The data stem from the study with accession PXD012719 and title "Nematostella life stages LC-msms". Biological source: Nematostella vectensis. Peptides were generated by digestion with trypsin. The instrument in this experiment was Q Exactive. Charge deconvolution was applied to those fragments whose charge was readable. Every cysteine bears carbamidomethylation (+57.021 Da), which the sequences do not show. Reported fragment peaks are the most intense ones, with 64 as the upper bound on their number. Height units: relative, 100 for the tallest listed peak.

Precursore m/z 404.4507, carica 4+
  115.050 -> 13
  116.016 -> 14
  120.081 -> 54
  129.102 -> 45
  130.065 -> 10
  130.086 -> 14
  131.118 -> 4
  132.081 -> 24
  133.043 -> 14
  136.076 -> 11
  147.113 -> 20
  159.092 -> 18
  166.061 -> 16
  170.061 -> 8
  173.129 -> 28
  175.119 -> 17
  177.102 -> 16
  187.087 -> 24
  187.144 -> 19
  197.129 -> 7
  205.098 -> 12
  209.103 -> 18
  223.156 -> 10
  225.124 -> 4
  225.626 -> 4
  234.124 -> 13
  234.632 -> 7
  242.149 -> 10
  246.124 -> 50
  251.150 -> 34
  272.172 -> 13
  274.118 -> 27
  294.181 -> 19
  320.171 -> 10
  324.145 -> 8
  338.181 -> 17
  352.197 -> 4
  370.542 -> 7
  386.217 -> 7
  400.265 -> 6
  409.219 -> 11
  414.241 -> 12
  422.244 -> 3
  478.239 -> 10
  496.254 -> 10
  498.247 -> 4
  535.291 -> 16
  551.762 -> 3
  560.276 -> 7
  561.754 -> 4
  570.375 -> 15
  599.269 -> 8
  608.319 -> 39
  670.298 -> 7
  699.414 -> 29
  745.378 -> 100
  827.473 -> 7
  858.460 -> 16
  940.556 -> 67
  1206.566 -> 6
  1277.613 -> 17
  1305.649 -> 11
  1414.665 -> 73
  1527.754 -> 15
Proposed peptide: SLHASCTIHWQFK - very strong
PTMs: only the fixed ones
Chemical formula: C73H107N21O19S
Theoretical neutral mass: 1613.7773 Da
Intensity explained: 55%
Backbone bonds with an ion: 11 of 12
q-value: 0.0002
Residues the ladder does not order: C6-T7
Ions assigned:
- immonium F, 120.081
- y1-H2O, 129.102
- y1-NH3, 130.086
- immonium C(cam), 133.043
- y1, 147.113
- immonium W, 159.092
- a2, 173.129
- int HA, 209.103
- int LH-CO, 223.156
- int LH, 251.150
- y2, 294.181
- b3-H2O, 320.171
- int HW, 324.145
- b3, 338.181
- int TIH, 352.197
- b4, 409.219
- y3, 422.244
- b5-H2O, 478.239
- b5, 496.254
- y8-NH3++, 551.762
- y8++, 560.276
- int HWQF, 599.269
- y4, 608.319
- y5, 745.378
- y6, 858.460
- y9, 1206.566
- y10, 1277.613
- y11, 1414.665
- y12, 1527.754